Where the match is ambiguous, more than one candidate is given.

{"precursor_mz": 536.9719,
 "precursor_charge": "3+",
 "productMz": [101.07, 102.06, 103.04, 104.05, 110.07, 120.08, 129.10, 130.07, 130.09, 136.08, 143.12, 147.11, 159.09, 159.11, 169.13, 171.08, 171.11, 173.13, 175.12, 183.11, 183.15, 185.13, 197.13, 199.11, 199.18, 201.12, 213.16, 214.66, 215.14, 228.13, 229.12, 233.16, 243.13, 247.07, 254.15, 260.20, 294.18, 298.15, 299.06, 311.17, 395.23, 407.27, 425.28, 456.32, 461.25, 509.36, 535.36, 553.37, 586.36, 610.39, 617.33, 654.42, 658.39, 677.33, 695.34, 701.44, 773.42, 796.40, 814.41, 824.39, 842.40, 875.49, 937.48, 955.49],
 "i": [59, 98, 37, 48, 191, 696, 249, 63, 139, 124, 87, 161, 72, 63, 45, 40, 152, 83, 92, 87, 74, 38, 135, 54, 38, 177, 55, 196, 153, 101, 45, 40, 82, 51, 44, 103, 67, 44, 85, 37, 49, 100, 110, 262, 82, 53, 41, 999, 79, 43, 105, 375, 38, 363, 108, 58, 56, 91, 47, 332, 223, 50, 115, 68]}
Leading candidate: EVLHTDFLTPPVLK
Conf.: high, 99%
Mods: none
Elemental formula: C76H121N17O21
Error: +1.0 ppm
Ion assignments:
ion	m/z
y1	147.11
y2	260.20
y4	456.32
y5	553.37
y6	654.42
b2	229.12
b6	695.34
b7	842.40
b8	955.49
y1-H2O	129.10
y1-NH3	130.09
b4-H2O	461.25
b6-H2O	677.33
b7-H2O	824.39
b8-H2O	937.48
a1	102.06
a2	201.12
a7	814.41
internal-PV-CO	169.13
internal-TP-CO	171.11
internal-PV	197.13
internal-TP	199.11
internal-VL	213.16
internal-LT	215.14
internal-PPV	294.18
internal-TPPV	395.23
internal-PPVL	407.27
Imm-H	110.07
Imm-F	120.08

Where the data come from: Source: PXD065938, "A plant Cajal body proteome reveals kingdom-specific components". The sample analysed here came from Nicotiana benthamiana. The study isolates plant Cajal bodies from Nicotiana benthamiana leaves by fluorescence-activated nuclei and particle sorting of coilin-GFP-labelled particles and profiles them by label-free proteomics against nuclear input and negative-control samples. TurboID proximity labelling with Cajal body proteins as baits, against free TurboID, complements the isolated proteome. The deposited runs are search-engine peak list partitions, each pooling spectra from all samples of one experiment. Sample details: material: leaf; extract: streptavidin-enriched biotinylated proteins; treatment: biotin labelling; method: Q Exactive HF, top7; pooled peak list. Proteolysis was carried out with trypsin. Processing: isotope clusters collapsed and converted to charge 1; other peaks left as measured.